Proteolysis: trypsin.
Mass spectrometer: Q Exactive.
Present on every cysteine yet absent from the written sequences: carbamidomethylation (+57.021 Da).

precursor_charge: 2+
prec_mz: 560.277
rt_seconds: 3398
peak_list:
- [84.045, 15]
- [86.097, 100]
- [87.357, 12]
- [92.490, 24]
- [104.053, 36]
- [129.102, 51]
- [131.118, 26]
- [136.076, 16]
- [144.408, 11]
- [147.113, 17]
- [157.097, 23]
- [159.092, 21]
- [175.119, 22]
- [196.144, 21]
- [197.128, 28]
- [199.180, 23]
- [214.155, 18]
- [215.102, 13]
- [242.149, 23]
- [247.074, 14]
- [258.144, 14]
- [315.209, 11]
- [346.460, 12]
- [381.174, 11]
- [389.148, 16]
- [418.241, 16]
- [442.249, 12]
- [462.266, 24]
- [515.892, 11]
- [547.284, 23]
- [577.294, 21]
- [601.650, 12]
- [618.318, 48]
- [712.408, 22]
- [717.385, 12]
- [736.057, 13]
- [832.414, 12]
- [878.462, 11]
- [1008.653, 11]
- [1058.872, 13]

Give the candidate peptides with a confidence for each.
GVMDVAESGVR (99%)

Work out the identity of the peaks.
129.102 a2, 618.318 y6, 104.053 Imm-M, 547.284 y5, 157.097 b2, 175.119 y1, 418.241 y4, 84.045 Imm-E-H2O, 717.385 y7, 832.414 y8

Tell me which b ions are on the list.
b2.

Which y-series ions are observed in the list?
y1, y4, y5, y6, y7 and y8.

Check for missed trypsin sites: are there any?
Count: 0.